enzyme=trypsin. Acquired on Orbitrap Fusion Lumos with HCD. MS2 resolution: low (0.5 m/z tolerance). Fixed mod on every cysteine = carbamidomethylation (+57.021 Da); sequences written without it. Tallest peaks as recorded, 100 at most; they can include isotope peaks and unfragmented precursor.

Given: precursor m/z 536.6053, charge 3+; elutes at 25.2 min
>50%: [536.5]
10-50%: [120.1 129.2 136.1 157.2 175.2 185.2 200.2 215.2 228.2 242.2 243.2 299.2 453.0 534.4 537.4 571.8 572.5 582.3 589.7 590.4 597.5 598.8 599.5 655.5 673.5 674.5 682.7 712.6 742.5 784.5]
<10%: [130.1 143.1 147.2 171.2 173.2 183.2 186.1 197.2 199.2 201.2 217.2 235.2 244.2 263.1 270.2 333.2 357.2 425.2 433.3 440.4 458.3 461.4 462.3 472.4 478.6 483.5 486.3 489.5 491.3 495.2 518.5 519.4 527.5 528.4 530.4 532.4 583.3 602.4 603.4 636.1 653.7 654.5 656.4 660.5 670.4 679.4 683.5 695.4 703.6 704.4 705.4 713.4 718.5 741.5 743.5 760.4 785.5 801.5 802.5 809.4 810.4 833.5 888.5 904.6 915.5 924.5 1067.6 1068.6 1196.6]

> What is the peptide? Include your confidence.
ALNIEYAQDKESAR
ID confidence: 99%
Lower-ranked matches: none

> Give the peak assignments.
175.2 = y1, 333.2 = y3, 590.4 = y5, 705.4 = y6, 833.5 = y7, 904.6 = y8, 453.0 = y8++, 1067.6 = y9, 534.4 = y9++, 1196.6 = y10, 655.5 = y11++, 712.6 = y12++, 185.2 = b2, 299.2 = b3, 157.2 = a2 or y1-H2O, 136.1 = imm(Y), 1068.6 = y9 13C

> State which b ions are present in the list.
b2 and b3.

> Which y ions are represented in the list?
y1, y3, y5, y6, y7, y8, y9, y10, y11 and y12.

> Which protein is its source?
RRM domain-containing protein (A0A913XN97), residues 81 to 94 (shared; other genes: 1).